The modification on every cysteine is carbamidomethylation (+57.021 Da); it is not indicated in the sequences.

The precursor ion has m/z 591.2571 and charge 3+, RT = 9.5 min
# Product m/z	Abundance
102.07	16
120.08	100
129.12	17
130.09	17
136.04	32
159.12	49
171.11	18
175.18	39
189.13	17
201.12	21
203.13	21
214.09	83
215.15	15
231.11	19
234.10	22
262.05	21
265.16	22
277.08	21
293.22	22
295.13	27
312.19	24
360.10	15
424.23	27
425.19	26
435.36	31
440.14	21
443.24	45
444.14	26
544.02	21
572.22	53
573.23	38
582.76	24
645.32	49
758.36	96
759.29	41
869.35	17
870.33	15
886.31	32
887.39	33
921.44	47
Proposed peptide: FM(ox)EYVAEQWEMHR, probability 99%
Chemical formula: C79H110N20O23S2
Precursor mass error: +0.0 ppm
Intensity explained: 49%
Bond coverage: 8 of 12
Residues the ladder does not order: F1-M2, Y4-V5, A6-Q8
Fragment assignments: 175.18 (y1); 312.19 (y2); 443.24 (y3); 572.22 (y4); 758.36 (y5); 544.02 (y8^2); 295.13 (b2); 424.23 (b3); 869.35 (y6-NH3); 277.08 (b2-H2O); 886.31 (b7 or y6); 120.08 (imm. F); 136.04 (imm. Y); 159.12 (imm. W); 759.29 (y5 iso1)

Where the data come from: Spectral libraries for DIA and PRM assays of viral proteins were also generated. Proteins were digested with trypsin. Acquisition was done on Orbitrap Fusion Lumos. Fragments were measured at unit resolution, so match them within 0.5 m/z.